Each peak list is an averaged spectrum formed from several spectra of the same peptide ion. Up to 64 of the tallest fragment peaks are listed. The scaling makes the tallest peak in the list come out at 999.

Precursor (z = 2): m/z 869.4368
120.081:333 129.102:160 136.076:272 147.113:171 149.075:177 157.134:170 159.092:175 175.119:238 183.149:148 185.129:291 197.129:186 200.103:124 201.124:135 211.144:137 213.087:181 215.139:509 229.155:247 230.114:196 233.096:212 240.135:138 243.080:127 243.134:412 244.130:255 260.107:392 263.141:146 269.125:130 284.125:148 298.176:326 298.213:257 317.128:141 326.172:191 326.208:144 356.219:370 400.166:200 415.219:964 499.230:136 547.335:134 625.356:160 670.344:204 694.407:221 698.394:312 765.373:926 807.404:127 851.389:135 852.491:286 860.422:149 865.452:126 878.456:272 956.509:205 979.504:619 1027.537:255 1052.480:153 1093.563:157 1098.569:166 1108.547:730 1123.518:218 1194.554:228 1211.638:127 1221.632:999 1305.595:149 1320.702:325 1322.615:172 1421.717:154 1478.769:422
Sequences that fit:
- MQGTVLETLPNTMFR (confidence 0.99)
Molecular formula: C75H124N20O23S2
Matched intensity: 36%
Protein: Translation initiation factor IF-1 (infA, P69222)
Location: 9-23
Peak labels:
y1	175.12
y6	765.37
y7	878.46
y8	979.50
y9	1108.55
y10	1221.63
y11	1320.70
y13	1478.77
b2	260.11
b3	317.13
b8	860.42
b2-NH3	243.08
b4-H2O	400.17
b5-H2O	499.23
immonium F	120.08

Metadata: The biological source of the sample is Escherichia coli. Which fragmentation method? HCD.